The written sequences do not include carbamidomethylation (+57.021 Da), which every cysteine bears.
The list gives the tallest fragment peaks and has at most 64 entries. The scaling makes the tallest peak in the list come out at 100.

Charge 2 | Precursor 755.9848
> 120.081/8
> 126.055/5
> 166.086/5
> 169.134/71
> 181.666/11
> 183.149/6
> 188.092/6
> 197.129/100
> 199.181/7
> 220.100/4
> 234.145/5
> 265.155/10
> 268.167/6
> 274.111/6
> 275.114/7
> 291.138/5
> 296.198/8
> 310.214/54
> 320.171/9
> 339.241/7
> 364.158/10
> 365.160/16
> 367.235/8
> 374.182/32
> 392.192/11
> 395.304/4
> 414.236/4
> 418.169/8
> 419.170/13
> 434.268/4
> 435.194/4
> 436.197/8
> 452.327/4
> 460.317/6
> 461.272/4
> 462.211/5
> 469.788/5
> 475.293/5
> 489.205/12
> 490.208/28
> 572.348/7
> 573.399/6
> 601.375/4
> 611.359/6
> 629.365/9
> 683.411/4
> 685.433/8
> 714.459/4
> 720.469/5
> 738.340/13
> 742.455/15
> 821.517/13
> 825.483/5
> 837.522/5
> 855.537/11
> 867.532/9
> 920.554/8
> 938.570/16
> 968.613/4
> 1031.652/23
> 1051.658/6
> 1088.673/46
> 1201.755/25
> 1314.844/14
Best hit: PVIIGPITFLLLSK
Confidence: 0.99
Calculated monoisotopic mass: 1509.9534 Da; Intensity explained: 54%; Bond coverage: 9 of 13; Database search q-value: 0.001; From protein: 5-methyltetrahydropteroyltriglutamate--homocysteine methyltransferase (metE, P9WK07); Observed mass: 1509.955 Da
Matched peaks:
> 120.081/8 = immonium F
> 126.055/5 = none
> 166.086/5 = none
> 169.134/71 = a2
> 181.666/11 = none
> 183.149/6 = none
> 188.092/6 = none
> 197.129/100 = b2
> 199.181/7 = none
> 220.100/4 = none
> 234.145/5 = y2
> 265.155/10 = none
> 268.167/6 = int(IGP)
> 274.111/6 = none
> 275.114/7 = none
> 291.138/5 = none
> 296.198/8 = none
> 310.214/54 = b3
> 320.171/9 = none
> 339.241/7 = none
> 364.158/10 = none
> 365.160/16 = none
> 367.235/8 = none
> 374.182/32 = none
> 392.192/11 = none
> 395.304/4 = none
> 414.236/4 = none
> 418.169/8 = none
> 419.170/13 = none
> 434.268/4 = none
> 435.194/4 = none
> 436.197/8 = none
> 452.327/4 = none
> 460.317/6 = y4
> 461.272/4 = none
> 462.211/5 = none
> 469.788/5 = none
> 475.293/5 = int(ITFL)
> 489.205/12 = none
> 490.208/28 = none
> 572.348/7 = int(PITFL)
> 573.399/6 = y5
> 601.375/4 = none
> 611.359/6 = none
> 629.365/9 = none
> 683.411/4 = none
> 685.433/8 = int(PITFLL)
> 714.459/4 = none
> 720.469/5 = y6
> 738.340/13 = none
> 742.455/15 = none
> 821.517/13 = y7
> 825.483/5 = none
> 837.522/5 = none
> 855.537/11 = none
> 867.532/9 = none
> 920.554/8 = b9-18
> 938.570/16 = b9
> 968.613/4 = none
> 1031.652/23 = y9
> 1051.658/6 = b10
> 1088.673/46 = y10
> 1201.755/25 = y11
> 1314.844/14 = y12

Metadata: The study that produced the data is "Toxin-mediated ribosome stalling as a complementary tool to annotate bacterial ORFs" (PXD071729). The sample was taken from Mycobacterium tuberculosis H37Rv. Proteins were cut into peptides with trypsin. Instrument: Orbitrap Eclipse.